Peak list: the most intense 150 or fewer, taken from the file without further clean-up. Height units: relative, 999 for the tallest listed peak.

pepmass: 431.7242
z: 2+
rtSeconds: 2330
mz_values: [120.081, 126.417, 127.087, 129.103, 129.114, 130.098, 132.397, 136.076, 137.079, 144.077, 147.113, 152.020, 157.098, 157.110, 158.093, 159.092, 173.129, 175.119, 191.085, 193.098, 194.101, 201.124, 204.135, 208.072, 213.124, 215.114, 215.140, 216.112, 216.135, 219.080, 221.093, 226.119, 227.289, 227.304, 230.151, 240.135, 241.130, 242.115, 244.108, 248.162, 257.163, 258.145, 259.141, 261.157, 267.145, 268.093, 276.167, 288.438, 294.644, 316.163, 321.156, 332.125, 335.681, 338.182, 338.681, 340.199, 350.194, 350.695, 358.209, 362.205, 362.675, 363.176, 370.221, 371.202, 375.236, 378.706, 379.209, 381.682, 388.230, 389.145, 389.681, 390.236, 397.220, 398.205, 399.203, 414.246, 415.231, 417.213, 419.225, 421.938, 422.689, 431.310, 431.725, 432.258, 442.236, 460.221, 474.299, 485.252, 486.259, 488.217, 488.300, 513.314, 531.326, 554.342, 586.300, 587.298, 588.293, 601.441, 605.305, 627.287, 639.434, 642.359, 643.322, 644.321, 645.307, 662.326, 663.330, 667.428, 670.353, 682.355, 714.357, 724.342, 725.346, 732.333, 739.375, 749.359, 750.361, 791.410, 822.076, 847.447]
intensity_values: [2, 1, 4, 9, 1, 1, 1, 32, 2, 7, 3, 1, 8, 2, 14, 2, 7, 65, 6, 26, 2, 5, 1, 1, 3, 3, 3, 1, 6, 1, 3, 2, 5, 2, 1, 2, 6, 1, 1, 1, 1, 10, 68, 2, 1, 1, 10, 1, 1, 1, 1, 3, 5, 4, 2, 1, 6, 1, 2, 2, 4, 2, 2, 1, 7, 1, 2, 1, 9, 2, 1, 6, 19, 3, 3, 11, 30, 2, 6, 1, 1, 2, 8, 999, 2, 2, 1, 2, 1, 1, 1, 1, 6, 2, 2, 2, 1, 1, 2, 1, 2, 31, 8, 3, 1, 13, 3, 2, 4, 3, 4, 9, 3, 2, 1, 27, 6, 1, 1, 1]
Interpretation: GYE[-18.0106]GVVTR
How sure: very likely
Could also be: none
Modifications: dehydration on E3
Chemical formula: C38H59N11O12
Theoretical neutral mass: 861.4345 Da
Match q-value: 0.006
Observed mass: 861.434 Da
Annotation: 259.141: y2-17; 175.119: y1; 136.076: imm. Y; 642.359: y6; 193.098: a2; 158.093: y1-17; 276.167: y2; 129.103: int(GV-28); 157.098: int(GV); 431.725: precursor^2+; 173.129: int(VT-28); 375.236: y3; 531.326: y5; 201.124: int(VT); 332.125: b3; 221.093: b2; 194.101: a2 13C; 358.209: y3-17; 157.110: y1-18; 137.079: imm. Y 13C; 389.145: b4; 460.221: a5; 488.217: b5; 513.314: y5-18; 129.114: imm. R; 257.163: y5-18^2+

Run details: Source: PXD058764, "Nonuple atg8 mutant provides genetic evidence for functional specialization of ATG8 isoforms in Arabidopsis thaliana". In terms of species, the sample is from Arabidopsis thaliana. Experimental condition: strain: Col-0; material: seedlings, 7-day-old; extract: streptavidin pull-down of biotinylated proteins, on-bead trypsin digest. Digested with trypsin. MS2 spectra: HCD, acquired on Orbitrap Exploris 480.